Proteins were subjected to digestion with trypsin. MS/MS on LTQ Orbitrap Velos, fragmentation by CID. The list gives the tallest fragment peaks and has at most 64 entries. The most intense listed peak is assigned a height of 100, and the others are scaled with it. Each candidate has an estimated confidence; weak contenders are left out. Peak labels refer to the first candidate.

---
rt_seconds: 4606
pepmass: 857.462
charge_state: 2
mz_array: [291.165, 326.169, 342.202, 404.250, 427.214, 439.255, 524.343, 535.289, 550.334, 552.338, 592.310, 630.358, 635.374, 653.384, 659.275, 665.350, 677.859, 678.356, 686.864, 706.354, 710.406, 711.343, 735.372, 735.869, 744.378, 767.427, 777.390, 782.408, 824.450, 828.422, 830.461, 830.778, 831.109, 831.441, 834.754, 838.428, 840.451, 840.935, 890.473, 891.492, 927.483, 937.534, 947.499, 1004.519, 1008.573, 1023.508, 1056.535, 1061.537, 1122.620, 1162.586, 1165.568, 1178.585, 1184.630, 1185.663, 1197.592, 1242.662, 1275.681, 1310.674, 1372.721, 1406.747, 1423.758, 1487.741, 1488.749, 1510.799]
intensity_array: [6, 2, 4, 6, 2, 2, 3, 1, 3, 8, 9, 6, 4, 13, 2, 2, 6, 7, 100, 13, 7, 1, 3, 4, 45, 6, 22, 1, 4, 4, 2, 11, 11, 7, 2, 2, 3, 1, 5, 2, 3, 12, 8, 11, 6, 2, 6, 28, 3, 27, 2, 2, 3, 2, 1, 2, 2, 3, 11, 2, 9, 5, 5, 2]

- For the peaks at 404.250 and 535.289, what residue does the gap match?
  The spacing comes out at 131.039. That corresponds to methionine (M), residue mass 131.040.

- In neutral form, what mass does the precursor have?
  From (m/z − 1.00728) × 2 we get 1712.909 Da.

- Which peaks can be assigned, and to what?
  291.165 [y3 +SGK]; 404.250 [y4 +I]; 535.289 [y5 +M]; 592.310 [y6 +G]; 706.354 [y7 +N]; 777.390 [y8 +A]; 890.473 [y9 +I]; 947.499 [y10 +G]; 1004.519 [y11 +G]; 1061.537 [y12 +G]; 1162.586 [y13 +T]; 1275.681 [y14 +I]; 1372.721 [y15 +P]; 686.864 [y15^2]; 1487.741 [y16 +D]; 744.378 [y16^2]; 342.202 [b3 +LID]; 439.255 [b4 +P]; 552.338 [b5 +I]; 653.384 [b6 +T]; 710.406 [b7 +G]; 767.427 [b8 +G]; 824.450 [b9 +G]; 937.534 [b10 +I]; 1008.573 [b11 +A]; 1122.620 [b12 +N]; 1310.674 [b14 +GM]; 1423.758 [b15 +I]; 1510.799 [b16 +S]; 677.859 [y15-H2O^2]; 678.356 [y15-NH3^2]; 735.372 [y16-H2O^2]; 735.869 [y16-NH3^2]; 635.374 [b6-H2O]; 524.343 [a5]; 326.169 [internal-IDP]; 1488.749 [y16 iso1]

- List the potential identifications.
  #1 LIDPITGGGIANGMISGK 99%

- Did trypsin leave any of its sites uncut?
  It has none.

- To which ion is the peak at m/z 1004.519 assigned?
  The peak at m/z 1004.519 is y11: the last 11 residues (GGIANGMISGK), charge 1+.

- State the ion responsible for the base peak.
  The ion at m/z 686.864 is y15^2, corresponding to the last 15 residues (PITGGGIANGMISGK), charge 2+.